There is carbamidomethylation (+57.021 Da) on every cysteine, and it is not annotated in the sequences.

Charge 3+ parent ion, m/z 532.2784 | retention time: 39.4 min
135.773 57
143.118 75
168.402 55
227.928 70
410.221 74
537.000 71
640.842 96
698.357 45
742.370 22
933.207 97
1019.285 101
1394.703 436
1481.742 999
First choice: LSDAYRITDKQER
Estimated probability: 0.90
Modifications: none
Molecular formula: C67H111N21O24
Error: +1.4 ppm
Intensity explained: 69%
Backbone bonds with an ion: 3 of 12
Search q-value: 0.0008
Ions assigned:
y11 1394.70
y12 1481.74
b7++ 410.22

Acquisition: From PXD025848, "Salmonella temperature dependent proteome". The sample analysed here came from Salmonella enterica subsp. enterica serovar Typhimurium str. 14028S. Recorded for this sample: strain: 14028s (NCTC 12023); genotype: wild type; material: whole cell lysate; treatment: growth temperature 20 °C; medium: LB medium. Cleavage enzyme: trypsin. Analysis was carried out on Q Exactive.